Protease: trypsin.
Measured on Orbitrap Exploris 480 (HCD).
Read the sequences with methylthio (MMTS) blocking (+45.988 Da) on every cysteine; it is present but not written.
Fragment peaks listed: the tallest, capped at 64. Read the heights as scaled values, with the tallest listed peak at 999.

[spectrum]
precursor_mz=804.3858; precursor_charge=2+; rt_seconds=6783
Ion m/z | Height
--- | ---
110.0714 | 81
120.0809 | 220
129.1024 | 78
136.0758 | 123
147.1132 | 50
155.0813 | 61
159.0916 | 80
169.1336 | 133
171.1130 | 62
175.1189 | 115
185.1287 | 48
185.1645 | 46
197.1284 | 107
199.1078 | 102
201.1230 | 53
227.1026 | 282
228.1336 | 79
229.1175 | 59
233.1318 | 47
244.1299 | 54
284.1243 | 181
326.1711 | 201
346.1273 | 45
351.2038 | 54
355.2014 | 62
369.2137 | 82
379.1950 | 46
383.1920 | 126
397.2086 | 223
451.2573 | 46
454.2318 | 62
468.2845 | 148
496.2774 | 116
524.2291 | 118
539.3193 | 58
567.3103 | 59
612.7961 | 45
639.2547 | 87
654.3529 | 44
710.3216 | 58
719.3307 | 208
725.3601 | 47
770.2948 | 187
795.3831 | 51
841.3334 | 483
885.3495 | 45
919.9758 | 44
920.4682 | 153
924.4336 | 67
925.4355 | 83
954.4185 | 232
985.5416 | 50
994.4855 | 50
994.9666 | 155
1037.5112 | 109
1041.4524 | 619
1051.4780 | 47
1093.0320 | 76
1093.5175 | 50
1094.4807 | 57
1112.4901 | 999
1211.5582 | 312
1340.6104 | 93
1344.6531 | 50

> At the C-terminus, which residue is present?
Residue: arginine (R).

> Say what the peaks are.
175.1189 y1 +R, 524.2291 y4 +SLC, 639.2547 y5 +D, 770.2948 y6 +M, 841.3334 y7 +A, 954.4185 y8 +L, 1041.4524 y9 +S, 1112.4901 y10 +A, 1211.5582 y11 +V, 1340.6104 y12 +E, 719.3307 y13^2 +P, 171.1130 b2 +LG, 397.2086 b4 +PE, 496.2774 b5 +V, 567.3103 b6 +A, 654.3529 b7 +S, 1094.4807 y10-18, 710.3216 y13-18^2, 379.1950 b4-18, 369.2137 a4, 468.2845 a5, 539.3193 a6, 795.3831 precursor-18^2, 155.0813 int(GP), 185.1287 int(LA), 199.1078 int(PE-28), 201.1230 int(SL), 227.1026 int(PE), 229.1175 int(EV), 284.1243 int(GPE), 326.1711 int(PEV), 383.1920 int(GPEV)

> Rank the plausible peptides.
LGPEVASLAMDSLCR
ID confidence: almost certain, 99%
Competing matches: none close

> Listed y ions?
y1, y4, y5, y6, y7, y8, y9, y10, y11, y12 and y13.

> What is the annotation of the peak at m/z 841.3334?
The annotation at m/z 841.3334 is y7, which stands for the last 7 residues (AMDSLCR), charge 1+.

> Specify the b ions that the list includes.
b2, b4, b5, b6 and b7.